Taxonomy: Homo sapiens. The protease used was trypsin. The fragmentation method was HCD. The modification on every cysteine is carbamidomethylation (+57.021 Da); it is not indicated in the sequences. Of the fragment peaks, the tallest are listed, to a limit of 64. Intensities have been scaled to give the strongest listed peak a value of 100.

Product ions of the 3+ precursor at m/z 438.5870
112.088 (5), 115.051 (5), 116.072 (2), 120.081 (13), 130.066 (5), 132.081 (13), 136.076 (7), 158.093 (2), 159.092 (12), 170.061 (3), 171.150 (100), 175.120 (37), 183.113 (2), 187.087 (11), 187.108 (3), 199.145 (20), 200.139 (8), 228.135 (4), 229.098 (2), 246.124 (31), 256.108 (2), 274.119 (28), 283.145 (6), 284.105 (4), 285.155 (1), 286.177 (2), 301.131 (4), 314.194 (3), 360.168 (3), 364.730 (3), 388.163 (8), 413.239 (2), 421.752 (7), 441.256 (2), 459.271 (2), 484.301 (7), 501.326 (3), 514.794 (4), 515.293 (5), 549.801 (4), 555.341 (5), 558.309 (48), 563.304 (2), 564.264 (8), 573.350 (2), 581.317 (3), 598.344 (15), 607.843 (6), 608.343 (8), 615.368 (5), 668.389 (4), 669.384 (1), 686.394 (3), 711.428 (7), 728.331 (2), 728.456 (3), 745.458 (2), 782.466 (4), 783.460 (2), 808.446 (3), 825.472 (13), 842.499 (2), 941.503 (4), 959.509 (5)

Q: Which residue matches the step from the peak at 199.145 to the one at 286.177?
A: Gap 87.032: serine (S), residue mass 87.032.

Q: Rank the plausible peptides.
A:
1. VVSWNINGIRR (prob. 0.99)

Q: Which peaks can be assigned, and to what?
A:
imm. R-NH3: 112.09
y1-NH3: 158.09
imm. W: 159.09
a2: 171.15
y1: 175.12
internal VS: 187.11
b2: 199.15
internal NI-CO: 200.14
internal NI: 228.14
internal SW-CO: 246.12
internal SW-H2O: 256.11
internal SW: 274.12
internal ING: 285.16
b3: 286.18
internal WN: 301.13
y2-NH3: 314.19
y6^2: 364.73
internal SWN: 388.16
y7-NH3^2: 413.24
y7^2: 421.75
internal NGIR: 441.26
y4-NH3: 484.30
y4: 501.33
y8^2: 514.79
y9-NH3^2: 549.80
y9^2: 558.31
y5-NH3: 598.34
y10^2: 607.84
y10^2 iso1: 608.34
y5: 615.37
y6-NH3: 711.43
y6: 728.46
y7-NH3: 825.47
y7: 842.50

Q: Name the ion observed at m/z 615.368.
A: m/z 615.368, ion y5, the last 5 residues (NGIRR), charge 1+.

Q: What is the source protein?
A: DNA-(apurinic or apyrimidinic site) endonuclease 2 (APEX2, Q9UBZ4), residues 4 to 14.

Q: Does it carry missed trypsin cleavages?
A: Yes; the enzyme missed 1, after R10.